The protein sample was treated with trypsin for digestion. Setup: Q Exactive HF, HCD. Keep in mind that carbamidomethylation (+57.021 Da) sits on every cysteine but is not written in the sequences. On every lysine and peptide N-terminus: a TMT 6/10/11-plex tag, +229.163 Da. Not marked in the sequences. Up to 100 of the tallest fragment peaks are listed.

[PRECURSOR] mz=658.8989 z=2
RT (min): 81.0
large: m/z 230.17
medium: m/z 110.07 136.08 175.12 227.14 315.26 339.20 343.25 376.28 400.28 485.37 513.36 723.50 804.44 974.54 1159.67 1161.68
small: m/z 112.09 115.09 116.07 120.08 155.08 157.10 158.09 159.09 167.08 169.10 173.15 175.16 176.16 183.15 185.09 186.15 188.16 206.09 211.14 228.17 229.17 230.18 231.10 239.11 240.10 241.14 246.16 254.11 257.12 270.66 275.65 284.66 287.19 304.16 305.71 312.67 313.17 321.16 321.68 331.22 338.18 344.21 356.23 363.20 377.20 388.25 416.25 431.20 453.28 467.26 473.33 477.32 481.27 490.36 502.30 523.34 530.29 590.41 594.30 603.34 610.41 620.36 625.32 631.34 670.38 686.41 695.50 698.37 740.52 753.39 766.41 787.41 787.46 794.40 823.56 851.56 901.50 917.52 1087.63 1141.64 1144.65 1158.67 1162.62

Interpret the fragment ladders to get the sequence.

For precursor m/z 658.8989 and charge 2+: neutral mass 1315.783 Da.

Beginning at water plus a proton (19.018), read the y ions from the C-terminus:
y1 175.12: +156.10 = R
y2 338.18: +163.06 = Y
y4 594.30: +256.12 = maybe Q + Q
y6 804.44: +210.14 = a gap (could be L/I + P, in either order)
y7 917.52: +113.08 = L/I
y8 974.54: +57.02 = G
Step from the final y ion to the whole peptide (MH+): 342.25 = L/I with the terminal +229.16

b ions, from the N-terminus, starting at a proton (1.007):
b1 343.25: +342.24 = L/I with the terminal +229.16
b2 400.28: +57.03 = G
b3 513.36: +113.08 = L/I
b4 610.41: +97.05 = P
b5 723.50: +113.09 = L/I
b6 851.56: +128.06 = Q
From the last b ion to the whole peptide (MH+, less water): 447.22 = a gap of unknown composition

The complement of y 338.18 lies 128.06 from b 851.56: Q

The matching sequence is LGLPLQQYR, which has a calculated mass of 1315.782 Da. Caveat: nothing in these steps tells L from I.

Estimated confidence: 0.99
Ion assignments: 112.09 is immonium R-17; 136.08 is immonium Y; 158.09 is y1-17; 175.12 is y1; 230.17 is intact tag; 315.26 is a1; 321.16 is y2-17; 338.18 is y2; 339.20 is internal PLQ; 343.25 is b1; 400.28 is b2; 467.26 is internal PLQQ; 485.37 is a3; 513.36 is b3; 594.30 is y4; 610.41 is b4; 695.50 is a5; 723.50 is b5; 787.41 is y6-17; 804.44 is y6; 823.56 is a6; 851.56 is b6; 917.52 is y7; 974.54 is y8